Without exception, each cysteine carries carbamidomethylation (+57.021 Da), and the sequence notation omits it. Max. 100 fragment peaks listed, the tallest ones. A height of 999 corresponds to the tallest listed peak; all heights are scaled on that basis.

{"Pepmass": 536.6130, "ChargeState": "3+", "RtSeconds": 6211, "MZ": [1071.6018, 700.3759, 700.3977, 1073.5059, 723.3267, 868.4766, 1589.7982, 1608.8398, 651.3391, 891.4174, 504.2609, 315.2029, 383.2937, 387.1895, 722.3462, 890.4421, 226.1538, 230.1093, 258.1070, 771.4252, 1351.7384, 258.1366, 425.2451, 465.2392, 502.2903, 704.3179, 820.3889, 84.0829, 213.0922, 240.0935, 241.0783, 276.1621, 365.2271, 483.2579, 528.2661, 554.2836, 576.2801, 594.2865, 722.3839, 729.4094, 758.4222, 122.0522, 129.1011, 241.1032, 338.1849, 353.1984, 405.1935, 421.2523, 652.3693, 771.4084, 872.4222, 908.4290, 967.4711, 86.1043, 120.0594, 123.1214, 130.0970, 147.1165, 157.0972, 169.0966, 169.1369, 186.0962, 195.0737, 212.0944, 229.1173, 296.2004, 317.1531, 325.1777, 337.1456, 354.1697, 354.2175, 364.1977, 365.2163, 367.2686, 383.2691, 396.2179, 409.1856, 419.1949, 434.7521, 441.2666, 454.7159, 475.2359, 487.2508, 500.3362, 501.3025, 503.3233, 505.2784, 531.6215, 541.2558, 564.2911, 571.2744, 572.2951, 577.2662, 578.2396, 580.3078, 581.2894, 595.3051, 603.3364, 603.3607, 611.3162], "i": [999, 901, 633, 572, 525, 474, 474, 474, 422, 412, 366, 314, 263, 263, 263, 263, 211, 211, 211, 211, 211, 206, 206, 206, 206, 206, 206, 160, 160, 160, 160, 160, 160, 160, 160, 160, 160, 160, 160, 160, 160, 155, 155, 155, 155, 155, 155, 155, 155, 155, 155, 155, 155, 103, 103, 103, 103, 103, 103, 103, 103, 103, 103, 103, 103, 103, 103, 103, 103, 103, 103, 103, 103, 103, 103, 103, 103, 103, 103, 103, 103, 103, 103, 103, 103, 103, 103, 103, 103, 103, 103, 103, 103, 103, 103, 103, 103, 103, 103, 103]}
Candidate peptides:
1) QEPKQEPAPVVEEK: near certain
Modifications: none | Chemical formula: C70H114N18O25 | Mass error: -1.9 ppm | Bonds covered: 11 of 13 | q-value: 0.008 | Neutral mass: 1606.817 Da | Stretches of unproven order: Q1-E2, P3-K4
Assignments:
84.08	K-NH3 immonium
129.10	y1-H2O
147.12	y1
230.11	a2
240.09	b2-H2O
241.08	b2-NH3
258.11	b2
258.14	y2-H2O
276.16	y2
296.20	PVV internal
337.15	b3-H2O
354.22	PKQ internal
365.22	PAPV internal
387.19	y3-H2O
405.19	y3
419.19	b7++
425.25	PVVE internal
434.75	y8++
454.72	b8++
465.24	b4-H2O
483.26	b4
487.25	y4-NH3
504.26	y4
554.28	y10-H2O++
580.31	PKQEP internal
594.29	b5-NH3
603.34	y5
611.32	b5
651.34	PKQEPA internal
700.40	y6
722.35	b6-H2O
723.33	b6-NH3
771.43	y7
820.39	b7-NH3
868.48	y8
890.44	b8-H2O
891.42	b8-NH3
908.43	b8

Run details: Recorded for this sample: organism: Helicobacter pylori. Protein digestion was performed with trypsin.